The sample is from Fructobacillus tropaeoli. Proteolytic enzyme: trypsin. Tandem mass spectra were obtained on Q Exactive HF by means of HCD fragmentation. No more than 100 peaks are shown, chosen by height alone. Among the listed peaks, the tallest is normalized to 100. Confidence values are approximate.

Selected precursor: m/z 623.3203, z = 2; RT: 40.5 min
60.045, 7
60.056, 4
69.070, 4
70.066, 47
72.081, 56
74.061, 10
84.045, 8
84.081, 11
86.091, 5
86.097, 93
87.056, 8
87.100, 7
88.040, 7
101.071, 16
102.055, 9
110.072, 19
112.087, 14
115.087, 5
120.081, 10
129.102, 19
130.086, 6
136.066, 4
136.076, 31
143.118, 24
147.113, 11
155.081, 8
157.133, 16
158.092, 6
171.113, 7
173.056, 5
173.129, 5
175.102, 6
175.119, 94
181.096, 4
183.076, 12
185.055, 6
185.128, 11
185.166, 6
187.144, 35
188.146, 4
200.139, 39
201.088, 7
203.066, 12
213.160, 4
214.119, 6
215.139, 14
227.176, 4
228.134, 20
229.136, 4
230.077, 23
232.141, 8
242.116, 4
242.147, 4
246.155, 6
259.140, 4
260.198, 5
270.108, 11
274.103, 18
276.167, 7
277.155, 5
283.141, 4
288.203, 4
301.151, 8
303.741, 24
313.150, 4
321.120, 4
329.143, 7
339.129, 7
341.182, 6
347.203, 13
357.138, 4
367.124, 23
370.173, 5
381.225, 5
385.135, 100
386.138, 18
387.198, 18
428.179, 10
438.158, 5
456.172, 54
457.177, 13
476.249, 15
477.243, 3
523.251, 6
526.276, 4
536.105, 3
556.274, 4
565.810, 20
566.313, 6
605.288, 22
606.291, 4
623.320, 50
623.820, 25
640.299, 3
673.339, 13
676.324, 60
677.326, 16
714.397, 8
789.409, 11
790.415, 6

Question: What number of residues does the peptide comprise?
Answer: It has 11 residues.

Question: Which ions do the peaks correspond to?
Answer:
y(1) +R: 175.119
y(3) +PD: 387.198
y(10)^2+: 565.810
b(2) +DG: 173.056
b(3) +G: 230.077
b(4) +V: 329.143
b(6) +NI: 556.274
y(1)-NH3: 158.092
y(3)-NH3: 370.173
y(4)-NH3: 526.276
y(5)-NH3: 673.339
a(1): 88.040
a(4): 301.151
precursor^2+: 623.320
int(GGV): 214.119
imm. P: 70.066
imm. V: 72.081
imm. L/I: 86.097
imm. N: 87.056
imm. R-NH3: 112.087
imm. F: 120.081
imm. L/I isotope: 87.100
y(10)^2+ isotope: 566.313
precursor^2+ isotope: 623.820

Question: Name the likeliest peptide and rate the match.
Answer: DGGVNIFRPDR
Confidence in the match: high
Not ruled out: none

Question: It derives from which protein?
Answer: Branched-chain-amino-acid aminotransferase (R53137_KAKDMLNK_00541, A0ABM9MRL8), residues 71 to 81; number of other genes with the same peptide: 1.

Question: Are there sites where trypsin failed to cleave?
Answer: No missed sites.

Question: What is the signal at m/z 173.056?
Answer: The m/z 173.056 peak is b(2), meaning the first 2 residues (DG), charge 1+.

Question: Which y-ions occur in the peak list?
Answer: y1, y3 and y10.